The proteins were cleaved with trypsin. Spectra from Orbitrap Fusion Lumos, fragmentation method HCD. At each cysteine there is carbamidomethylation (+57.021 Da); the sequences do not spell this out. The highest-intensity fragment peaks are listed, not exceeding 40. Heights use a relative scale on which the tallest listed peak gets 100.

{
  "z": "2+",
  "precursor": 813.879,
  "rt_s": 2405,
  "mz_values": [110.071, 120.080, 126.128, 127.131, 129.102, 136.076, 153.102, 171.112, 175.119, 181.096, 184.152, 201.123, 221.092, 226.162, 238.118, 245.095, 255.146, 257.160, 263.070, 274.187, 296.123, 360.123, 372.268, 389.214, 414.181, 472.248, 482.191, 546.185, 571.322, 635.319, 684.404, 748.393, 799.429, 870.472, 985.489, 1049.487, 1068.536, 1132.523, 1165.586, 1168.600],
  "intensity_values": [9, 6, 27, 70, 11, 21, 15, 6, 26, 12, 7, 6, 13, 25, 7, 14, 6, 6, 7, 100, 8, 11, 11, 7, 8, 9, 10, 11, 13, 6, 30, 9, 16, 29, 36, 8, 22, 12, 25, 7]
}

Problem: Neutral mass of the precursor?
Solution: Take the m/z, subtract 1.00728, multiply what remains by 2, and you get 1625.743 Da.

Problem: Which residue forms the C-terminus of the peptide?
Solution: It is arginine (R).

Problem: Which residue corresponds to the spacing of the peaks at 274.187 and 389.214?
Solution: A difference of 115.027 is observed; it matches aspartate (D), residue mass 115.027.

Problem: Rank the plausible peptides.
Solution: YGLPM(+15.99)DADLVM(+15.99)DVR
Chance of being right: 99%
Alternatives: nothing close

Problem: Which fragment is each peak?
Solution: Y immonium (136.076); y1 (175.119); b2 (221.092); y2-NH3 (257.160); y2 (274.187); internal PM(+15.99)D (360.123); y3 (389.214); y4-CH4SO (472.248); internal PM(+15.99)DAD (546.185); y5-CH4SO (571.322); y5 (635.319); y6-CH4SO (684.404); y6 (748.393); y7-CH4SO (799.429); y8-CH4SO (870.472); y9-CH4SO (985.489); y9 (1049.487); y10-CH4SO (1132.523)

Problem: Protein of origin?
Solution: RNase adapter RapZ (rapZ, A0AA45R7V1), residues 173 to 186.

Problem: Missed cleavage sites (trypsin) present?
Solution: No, none.

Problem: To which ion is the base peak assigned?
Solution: m/z 274.187 corresponds to y2, i.e. the last 2 residues (VR), charge 1+.

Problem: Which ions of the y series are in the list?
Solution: y1, y2, y3, y5, y6 and y9.